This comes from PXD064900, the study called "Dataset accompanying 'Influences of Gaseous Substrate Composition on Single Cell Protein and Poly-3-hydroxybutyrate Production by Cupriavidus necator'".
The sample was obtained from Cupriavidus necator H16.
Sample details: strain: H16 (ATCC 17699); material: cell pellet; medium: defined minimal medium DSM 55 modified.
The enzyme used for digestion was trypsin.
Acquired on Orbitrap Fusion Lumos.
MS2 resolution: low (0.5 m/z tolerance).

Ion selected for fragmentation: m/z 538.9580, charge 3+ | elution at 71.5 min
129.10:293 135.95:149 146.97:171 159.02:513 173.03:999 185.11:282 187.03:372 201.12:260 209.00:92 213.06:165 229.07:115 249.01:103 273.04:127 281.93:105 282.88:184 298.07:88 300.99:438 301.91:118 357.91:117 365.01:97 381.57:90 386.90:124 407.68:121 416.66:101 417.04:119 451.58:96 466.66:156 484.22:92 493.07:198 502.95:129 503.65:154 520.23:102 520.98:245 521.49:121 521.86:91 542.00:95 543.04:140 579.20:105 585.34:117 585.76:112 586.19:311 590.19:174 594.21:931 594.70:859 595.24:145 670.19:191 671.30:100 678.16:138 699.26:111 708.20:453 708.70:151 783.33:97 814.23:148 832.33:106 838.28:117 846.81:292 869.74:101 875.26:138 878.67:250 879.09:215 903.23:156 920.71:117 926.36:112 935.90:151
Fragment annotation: 135.95: immonium Y, 146.97: y1, 273.04: a2, 300.99: b2, 357.91: b3, 416.66: y8²⁺, 590.19: y6, 594.21: y12²⁺, 670.19: b7, 671.30: b7 isotope, 699.26: b14²⁺, 783.33: b8, 832.33: y8
Suggested sequence: HYGALAGLNKAETAAK
Match confidence: confident, 99%
Close rivals: n/a
Modified residues: none
Theoretical neutral mass: 1613.8526 Da
Error: -0.2 ppm
Share of listed intensity explained: 22%
Cleavages seen: 8 of 15
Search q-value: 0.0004
Source protein: 2,3-bisphosphoglycerate-dependent phosphoglycerate mutase (gpmA, Q0KET8)
Species: Cupriavidus necator
Observed mass: 1613.852 Da
Order not fixed by the main ion series: H1-Y2, L5-G7, N9-K10, A11-A14